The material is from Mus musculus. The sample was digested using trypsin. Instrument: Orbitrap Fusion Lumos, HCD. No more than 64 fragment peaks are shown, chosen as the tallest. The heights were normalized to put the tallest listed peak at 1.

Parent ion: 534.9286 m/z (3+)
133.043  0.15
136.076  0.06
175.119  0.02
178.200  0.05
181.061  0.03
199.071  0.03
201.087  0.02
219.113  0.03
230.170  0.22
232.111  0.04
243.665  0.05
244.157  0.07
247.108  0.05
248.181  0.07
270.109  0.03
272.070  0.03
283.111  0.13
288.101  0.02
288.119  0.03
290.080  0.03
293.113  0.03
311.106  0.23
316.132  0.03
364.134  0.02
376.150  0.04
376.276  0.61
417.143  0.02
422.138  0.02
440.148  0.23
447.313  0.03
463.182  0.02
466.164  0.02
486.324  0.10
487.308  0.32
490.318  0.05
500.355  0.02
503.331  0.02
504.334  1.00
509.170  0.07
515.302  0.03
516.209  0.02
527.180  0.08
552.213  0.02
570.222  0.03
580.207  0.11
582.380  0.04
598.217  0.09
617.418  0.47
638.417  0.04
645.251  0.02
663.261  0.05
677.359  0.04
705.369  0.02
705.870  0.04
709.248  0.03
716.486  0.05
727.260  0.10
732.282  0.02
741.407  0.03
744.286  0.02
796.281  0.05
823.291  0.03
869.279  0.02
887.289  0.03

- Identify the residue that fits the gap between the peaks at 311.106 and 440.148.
  Gap of 129.042 observed, consistent with residue mass 129.043 for glutamate (E).

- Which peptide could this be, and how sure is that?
  1. M[Oxidation]YESAEC[Carbamidomethyl]VIQK[TMT6plex] | 99%

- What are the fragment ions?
  m/z 376.28: y1
m/z 504.33: y2
m/z 617.42: y3
m/z 716.49: y4
m/z 311.11: b2
m/z 440.15: b3
m/z 527.18: b4
m/z 598.22: b5
m/z 727.26: b6
m/z 887.29: b7
m/z 486.32: y2-H2O
m/z 487.31: y2-NH3
m/z 244.16: y2-NH3 2+
m/z 247.11: b2-CH4SO
m/z 376.15: b3-CH4SO
m/z 422.14: b3-H2O
m/z 463.18: b4-CH4SO
m/z 509.17: b4-H2O
m/z 580.21: b5-H2O
m/z 663.26: b6-CH4SO
m/z 709.25: b6-H2O
m/z 823.29: b7-CH4SO
m/z 869.28: b7-H2O
m/z 283.11: a2
m/z 570.22: a5
m/z 201.09: internal AE
m/z 270.11: internal ESA-H2O
m/z 272.07: internal EC[Carbamidomethyl]-H2O
m/z 288.12: internal ESA
m/z 290.08: internal EC[Carbamidomethyl]
m/z 293.11: internal YE
m/z 133.04: immonium C(cam)
m/z 136.08: immonium Y
m/z 230.17: cleaved tag